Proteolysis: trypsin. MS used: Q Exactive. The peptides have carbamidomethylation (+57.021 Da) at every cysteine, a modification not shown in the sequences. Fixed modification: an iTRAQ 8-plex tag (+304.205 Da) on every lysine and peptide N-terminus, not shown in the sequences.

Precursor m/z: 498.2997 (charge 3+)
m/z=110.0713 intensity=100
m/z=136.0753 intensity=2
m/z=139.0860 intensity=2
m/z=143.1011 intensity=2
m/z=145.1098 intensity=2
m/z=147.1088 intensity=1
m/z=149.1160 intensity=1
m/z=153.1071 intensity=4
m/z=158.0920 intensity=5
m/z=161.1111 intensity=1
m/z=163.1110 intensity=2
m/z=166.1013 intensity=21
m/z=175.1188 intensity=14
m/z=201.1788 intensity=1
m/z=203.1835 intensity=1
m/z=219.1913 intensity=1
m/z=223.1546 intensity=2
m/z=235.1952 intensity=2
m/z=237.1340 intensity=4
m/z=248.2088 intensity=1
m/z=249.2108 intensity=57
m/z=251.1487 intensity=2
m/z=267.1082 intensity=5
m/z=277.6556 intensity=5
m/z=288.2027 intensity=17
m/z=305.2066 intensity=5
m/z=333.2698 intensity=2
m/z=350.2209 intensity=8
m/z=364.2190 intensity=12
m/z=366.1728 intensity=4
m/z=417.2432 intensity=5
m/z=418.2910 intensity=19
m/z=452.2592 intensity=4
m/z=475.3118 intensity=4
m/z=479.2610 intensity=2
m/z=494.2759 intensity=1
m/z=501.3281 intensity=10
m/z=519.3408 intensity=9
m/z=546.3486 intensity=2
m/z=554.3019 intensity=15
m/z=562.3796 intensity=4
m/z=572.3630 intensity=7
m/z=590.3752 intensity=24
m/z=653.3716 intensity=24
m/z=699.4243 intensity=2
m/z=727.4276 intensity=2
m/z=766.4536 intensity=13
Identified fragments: 175.1188 is y1, 288.2027 is y2, 417.2432 is y3, 554.3019 is y4, 277.6556 is y4^2+, 653.3716 is y5, 766.4536 is y6, 452.2592 is y7^2+, 418.2910 is b1, 519.3408 is b2, 590.3752 is b3, 727.4276 is b4, 364.2190 is b4^2+, 158.0920 is y1-NH3, 479.2610 is y8-NH3^2+, 501.3281 is b2-H2O, 572.3630 is b3-H2O, 562.3796 is a3, 223.1546 is internal-HL-CO, 237.1340 is internal-VH, 251.1487 is internal-HL, 267.1082 is internal-HE, 366.1728 is internal-VHE, 110.0713 is imm. H
Proposed peptide: ITAHLVHELR - 99%
PTMs: only the fixed ones
Calculated mass: 1491.8829 Da
Error: -3.7 ppm
Explained intensity: 71%
Neutral mass: 1491.877 Da